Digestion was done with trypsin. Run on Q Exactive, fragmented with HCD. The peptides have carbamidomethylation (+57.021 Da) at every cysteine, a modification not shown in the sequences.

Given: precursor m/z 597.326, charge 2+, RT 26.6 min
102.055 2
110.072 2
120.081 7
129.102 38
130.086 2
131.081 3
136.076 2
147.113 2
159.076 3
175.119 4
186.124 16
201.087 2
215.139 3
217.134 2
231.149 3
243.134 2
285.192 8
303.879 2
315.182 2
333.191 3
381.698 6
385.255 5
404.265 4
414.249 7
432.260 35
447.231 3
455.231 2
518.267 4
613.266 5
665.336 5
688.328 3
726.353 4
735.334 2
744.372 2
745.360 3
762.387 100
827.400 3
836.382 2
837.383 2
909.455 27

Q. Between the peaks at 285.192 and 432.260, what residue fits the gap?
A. The two peaks differ by 147.068; this matches phenylalanine (F), residue mass 147.068.

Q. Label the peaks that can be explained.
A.
y1 +R: 175.119
y4 +ANS: 447.231
y5 +A: 518.267
y6 +F: 665.336
y7 +P: 762.387
y7 2+: 381.698
y8 +F: 909.455
y8 2+: 455.231
b3 +VGK: 285.192
b4 +F: 432.260
y7-H2O: 744.372
y7-NH3: 745.360
b4-H2O: 414.249
a2: 129.102
a4: 404.265
int(GK): 186.124
int(GKF): 333.191
immonium F: 120.081

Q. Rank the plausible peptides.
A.
1) VGKFPFAANSR, probability 99%

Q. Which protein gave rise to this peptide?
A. Dihydrolipoyl dehydrogenase, mitochondrial (DLD, P09622), residues 418 to 428.

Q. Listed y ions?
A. y1, y4, y5, y6, y7 and y8.